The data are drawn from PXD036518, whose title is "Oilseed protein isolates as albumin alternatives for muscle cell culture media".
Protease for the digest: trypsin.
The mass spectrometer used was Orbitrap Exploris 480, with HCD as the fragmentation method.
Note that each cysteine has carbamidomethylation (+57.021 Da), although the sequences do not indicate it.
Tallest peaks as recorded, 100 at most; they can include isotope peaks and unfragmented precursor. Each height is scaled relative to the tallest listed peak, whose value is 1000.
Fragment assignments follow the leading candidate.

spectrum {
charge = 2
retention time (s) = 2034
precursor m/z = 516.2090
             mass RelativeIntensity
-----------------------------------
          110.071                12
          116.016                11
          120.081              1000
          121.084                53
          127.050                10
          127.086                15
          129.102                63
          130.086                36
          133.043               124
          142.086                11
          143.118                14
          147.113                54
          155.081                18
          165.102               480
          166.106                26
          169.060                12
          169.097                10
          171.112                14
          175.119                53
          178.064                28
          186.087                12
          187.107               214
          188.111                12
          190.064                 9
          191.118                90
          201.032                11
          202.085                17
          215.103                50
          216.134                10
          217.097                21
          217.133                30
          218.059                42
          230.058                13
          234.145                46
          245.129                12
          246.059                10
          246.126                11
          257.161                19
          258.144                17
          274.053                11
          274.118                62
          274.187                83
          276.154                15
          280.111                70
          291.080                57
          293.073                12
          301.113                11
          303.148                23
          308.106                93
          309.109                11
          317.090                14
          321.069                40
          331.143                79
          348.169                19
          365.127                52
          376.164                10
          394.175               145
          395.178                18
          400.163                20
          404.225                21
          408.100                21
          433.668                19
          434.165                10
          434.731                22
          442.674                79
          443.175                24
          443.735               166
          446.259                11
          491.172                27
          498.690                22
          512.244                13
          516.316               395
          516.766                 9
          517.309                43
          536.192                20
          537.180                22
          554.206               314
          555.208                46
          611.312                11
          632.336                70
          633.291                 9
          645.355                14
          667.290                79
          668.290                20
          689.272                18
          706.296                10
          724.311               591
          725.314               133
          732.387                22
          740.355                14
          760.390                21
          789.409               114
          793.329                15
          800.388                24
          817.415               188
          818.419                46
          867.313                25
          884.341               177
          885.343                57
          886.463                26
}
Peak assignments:
  147.113 y_1
  234.145 y_2
  394.175 y_3
  554.206 y_4
  667.290 y_5
  724.311 y_6
  884.341 y_7
  442.674 y_7²⁺
  308.106 b_2
  365.127 b_3
  129.102 y_1-H2O
  130.086 y_1-NH3
  216.134 y_2-H2O
  376.164 y_3-H2O
  536.192 y_4-H2O
  537.180 y_4-NH3
  706.296 y_6-H2O
  867.313 y_7-NH3
  433.668 y_7-H2O²⁺
  280.111 a_2
  143.118 int. GI-CO
  171.112 int. GI
  190.064 int. CG-CO
  218.059 int. CG
  293.073 int. CC-CO
  321.069 int. CC
  331.143 int. CGI
  408.100 int. CCS
  491.172 int. CGIC
  120.081 immonium F
  133.043 immonium C(cam)
  121.084 immonium F 13C
  309.109 b_2 13C
  395.178 y_3 13C
  443.175 y_7²⁺ 13C
  555.208 y_4 13C
  668.290 y_5 13C
  725.314 y_6 13C
  885.343 y_7 13C
Plausible peptides:
1. FCGICCSK, 99%
PTMs: only the fixed ones
Chemical formula: C41H66N12O13S3
Calculated mass: 1030.4034 Da
Matched intensity: 56%
Backbone bonds with an ion: 7 of 7
Neutral mass: 1030.403 Da
Order taken from the database: none